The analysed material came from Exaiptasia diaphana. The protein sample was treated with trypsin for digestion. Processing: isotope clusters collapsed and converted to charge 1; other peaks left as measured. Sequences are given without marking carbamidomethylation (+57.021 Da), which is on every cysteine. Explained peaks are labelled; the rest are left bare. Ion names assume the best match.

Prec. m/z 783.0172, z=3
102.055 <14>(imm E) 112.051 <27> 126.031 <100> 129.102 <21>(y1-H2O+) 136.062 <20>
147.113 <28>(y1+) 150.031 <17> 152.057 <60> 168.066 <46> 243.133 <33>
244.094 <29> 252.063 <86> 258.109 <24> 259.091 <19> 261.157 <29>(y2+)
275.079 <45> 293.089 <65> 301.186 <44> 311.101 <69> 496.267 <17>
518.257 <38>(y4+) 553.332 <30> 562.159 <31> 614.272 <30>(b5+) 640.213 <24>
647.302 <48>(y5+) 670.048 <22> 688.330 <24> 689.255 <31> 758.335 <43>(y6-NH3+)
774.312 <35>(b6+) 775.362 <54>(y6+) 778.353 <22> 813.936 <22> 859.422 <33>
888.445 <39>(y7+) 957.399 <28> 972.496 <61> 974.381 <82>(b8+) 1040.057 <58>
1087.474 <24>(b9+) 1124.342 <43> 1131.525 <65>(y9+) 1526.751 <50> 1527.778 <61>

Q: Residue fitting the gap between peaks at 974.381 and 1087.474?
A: The two peaks differ by 113.093; this matches leucine or isoleucine (L/I), residue mass 113.084.

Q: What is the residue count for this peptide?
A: 19 residues long.

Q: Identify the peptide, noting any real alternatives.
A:
#1 QVEEQCAELEDQLQEEQNK (0.99)

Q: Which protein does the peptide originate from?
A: Myosin heavy chain (A0A913XA98), residues 984 to 1002; the same sequence is also encoded elsewhere (other genes: 1).

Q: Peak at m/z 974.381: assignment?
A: The peak at m/z 974.381 belongs to b8+, i.e. the first 8 residues (QVEEQCAE), charge 1+.

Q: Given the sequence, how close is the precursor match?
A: That is an error of +0.7 ppm, since the calculated m/z is 783.0167.